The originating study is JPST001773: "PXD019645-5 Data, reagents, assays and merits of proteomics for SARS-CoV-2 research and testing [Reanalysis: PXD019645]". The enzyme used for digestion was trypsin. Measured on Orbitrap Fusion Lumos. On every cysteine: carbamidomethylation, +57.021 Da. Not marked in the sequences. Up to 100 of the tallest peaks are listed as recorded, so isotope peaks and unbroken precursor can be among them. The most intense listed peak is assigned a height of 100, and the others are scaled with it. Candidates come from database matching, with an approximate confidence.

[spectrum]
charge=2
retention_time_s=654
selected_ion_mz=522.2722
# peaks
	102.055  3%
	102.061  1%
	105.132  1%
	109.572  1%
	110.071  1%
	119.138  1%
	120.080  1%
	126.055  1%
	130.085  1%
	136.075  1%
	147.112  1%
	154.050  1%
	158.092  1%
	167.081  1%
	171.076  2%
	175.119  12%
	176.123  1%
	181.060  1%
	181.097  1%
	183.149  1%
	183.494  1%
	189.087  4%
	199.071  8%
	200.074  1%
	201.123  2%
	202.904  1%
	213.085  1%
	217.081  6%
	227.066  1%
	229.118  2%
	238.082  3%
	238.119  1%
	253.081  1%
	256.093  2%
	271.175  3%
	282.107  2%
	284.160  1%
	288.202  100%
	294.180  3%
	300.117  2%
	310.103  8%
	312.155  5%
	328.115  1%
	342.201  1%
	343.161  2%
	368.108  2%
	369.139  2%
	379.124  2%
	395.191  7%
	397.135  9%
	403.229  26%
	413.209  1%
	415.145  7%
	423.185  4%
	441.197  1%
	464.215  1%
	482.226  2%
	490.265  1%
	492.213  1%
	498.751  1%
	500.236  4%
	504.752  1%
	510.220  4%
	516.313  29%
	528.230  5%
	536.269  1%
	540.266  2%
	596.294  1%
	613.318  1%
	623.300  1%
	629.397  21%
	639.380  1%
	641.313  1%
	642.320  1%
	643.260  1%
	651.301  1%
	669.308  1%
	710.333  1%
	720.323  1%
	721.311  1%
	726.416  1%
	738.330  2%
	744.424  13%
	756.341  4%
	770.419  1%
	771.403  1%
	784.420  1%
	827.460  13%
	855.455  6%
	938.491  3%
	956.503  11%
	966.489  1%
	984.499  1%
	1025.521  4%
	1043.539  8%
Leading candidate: [-17.0265]-QSESLIVER
Conf.: moderate, 70%
Also possible: [-17.0265]-QSELSIVER (very weak, 5%)
Assignments for the first candidate:
516.313  y4
403.229  y3
629.397  y5
827.460  y7-H2O
175.119  y1
397.135  b4-H2O
199.071  b2
310.103  b3-H2O
1043.539  p
415.145  b4
528.230  b5
510.220  b5-H2O
500.236  a5
102.055  imm E
171.076  a2
300.117  a3
342.201  IVE internal
158.092  y1-NH3
181.060  b2-H2O
623.300  b6-H2O
328.115  b3
613.318  a6
176.123  y1 isotope
641.313  b6
200.074  b2 isotope